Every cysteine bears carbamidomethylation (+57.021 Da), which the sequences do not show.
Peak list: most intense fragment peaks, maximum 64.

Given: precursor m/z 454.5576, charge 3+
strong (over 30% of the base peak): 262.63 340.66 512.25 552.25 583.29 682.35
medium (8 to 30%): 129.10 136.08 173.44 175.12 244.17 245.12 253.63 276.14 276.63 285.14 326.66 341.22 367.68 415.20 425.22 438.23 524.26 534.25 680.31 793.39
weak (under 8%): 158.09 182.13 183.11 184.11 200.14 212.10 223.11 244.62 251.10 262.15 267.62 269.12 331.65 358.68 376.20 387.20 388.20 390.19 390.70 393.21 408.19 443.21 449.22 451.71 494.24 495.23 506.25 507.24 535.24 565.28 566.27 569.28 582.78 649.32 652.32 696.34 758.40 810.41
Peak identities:
175.12  y1
262.15  y2
425.22  y3
512.25  y4
583.29  y5
682.35  y6
810.41  y7
415.20  b3
552.25  b4
276.63  b4^2
680.31  b5
340.66  b5^2
390.19  b6^2
158.09  y1-NH3
245.12  y2-NH3
408.19  y3-NH3
494.24  y4-H2O
495.23  y4-NH3
565.28  y5-H2O
793.39  y7-NH3
269.12  b2-NH3
534.25  b4-H2O
267.62  b4-H2O^2
331.65  b5-H2O^2
387.20  a3
524.26  a4
652.32  a5
223.11  int(SY-CO)
251.10  int(SY)
136.08  Imm-Y
Match: EREHQVASYSR (prob. 0.99)
Modifications: none
Calculated monoisotopic mass: 1360.6484 Da
Share of listed intensity explained: 65%
Cleavages seen: 8 of 10
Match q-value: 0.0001
Source protein: X-linked retinitis pigmentosa GTPase regulator-interacting protein 1 (Rpgrip1, Q9EPQ2)
Protein positions: 1035-1045
Neutral mass: 1360.651 Da
Order not shown by the fragments: E1-E3

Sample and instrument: Sample: Mus musculus. Sample conditions: material: testis lysate; treatment: SLX/SLXL1 antibody immunoprecipitation. Proteolytic enzyme: trypsin. These are HCD spectra.